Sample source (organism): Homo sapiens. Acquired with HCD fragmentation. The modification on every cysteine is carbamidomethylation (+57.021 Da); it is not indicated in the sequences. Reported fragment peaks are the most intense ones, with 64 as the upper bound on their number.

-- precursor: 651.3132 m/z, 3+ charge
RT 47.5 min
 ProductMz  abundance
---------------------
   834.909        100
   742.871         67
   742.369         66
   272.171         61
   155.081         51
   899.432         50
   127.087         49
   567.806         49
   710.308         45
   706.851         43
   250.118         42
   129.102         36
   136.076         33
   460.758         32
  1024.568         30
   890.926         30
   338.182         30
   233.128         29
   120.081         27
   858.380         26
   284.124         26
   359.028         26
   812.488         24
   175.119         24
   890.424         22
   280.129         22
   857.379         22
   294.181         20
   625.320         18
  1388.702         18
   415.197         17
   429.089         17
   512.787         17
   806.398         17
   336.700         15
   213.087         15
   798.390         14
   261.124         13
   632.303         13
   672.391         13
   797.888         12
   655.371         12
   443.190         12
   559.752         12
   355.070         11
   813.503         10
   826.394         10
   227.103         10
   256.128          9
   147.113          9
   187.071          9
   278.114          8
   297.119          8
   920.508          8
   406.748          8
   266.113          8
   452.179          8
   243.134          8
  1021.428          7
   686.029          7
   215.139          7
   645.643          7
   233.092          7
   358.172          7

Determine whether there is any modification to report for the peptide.
No, nothing to report.

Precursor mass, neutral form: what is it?
Mass (neutral) 1950.918 Da, computed as (m/z − 1.00728) × 3.

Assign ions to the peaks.
175.12 [y1 +R] | 672.39 [y5] | 336.70 [y5++] | 920.51 [y7 +FT] | 460.76 [y7++] | 567.81 [y9++ +VD] | 625.32 [y10++ +D] | 706.85 [y11++ +Y] | 742.37 [y12++ +A] | 806.40 [y13++ +Q] | 834.91 [y14++ +G] | 899.43 [y15++ +E] | 632.30 [y16+++ +P] | 155.08 [b2 +GP] | 284.12 [b3 +E] | 655.37 [y5-NH3] | 797.89 [y13-NH3++] | 826.39 [y14-NH3++] | 890.42 [y15-H2O++] | 266.11 [b3-H2O] | 452.18 [b5-NH3] | 127.09 [a2] | 256.13 [a3] | 645.64 [precursor-NH3+++] | 187.07 [int. EG] | 227.10 [int. PE] | 120.08 [F immonium] | 136.08 [Y immonium] | 742.87 [y12++ 13C] | 798.39 [y13-NH3++ 13C] | 890.93 [y15-H2O++ 13C]

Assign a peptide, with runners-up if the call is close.
GPEGQAYDVDFTPPFRR
Probability correct: 99%